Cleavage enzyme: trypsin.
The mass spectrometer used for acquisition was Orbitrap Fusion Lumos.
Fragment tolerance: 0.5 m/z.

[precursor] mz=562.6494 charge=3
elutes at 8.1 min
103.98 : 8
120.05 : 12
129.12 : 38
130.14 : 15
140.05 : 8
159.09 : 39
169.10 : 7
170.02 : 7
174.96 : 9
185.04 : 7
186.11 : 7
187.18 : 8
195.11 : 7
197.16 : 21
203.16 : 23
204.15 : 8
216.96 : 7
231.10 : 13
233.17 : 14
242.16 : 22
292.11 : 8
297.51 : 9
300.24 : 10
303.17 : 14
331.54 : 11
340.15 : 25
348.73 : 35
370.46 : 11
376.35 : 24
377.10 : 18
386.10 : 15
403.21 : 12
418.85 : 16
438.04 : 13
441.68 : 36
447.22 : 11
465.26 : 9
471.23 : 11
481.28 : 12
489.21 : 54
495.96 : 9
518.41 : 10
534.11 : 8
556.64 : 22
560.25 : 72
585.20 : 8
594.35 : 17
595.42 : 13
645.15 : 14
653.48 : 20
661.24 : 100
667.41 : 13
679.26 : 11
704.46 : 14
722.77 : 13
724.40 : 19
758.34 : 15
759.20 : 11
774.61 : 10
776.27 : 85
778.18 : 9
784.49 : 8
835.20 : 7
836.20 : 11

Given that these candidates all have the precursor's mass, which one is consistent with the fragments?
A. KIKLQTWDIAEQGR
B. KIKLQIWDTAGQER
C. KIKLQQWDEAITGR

KIKLQIWDTAGQER, candidate B.

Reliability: 99%
Fragment annotation:
y_1: 174.96
y_4: 489.21
y_5: 560.25
y_6: 661.24
y_7: 776.27
y_12^2+: 722.77
b_2: 242.16
b_3^2+: 186.11
b_6: 724.40
y_4-18: 471.23
b_4-18: 465.26
b_5-17: 594.35
prec-18^3+: 556.64
W immonium: 159.09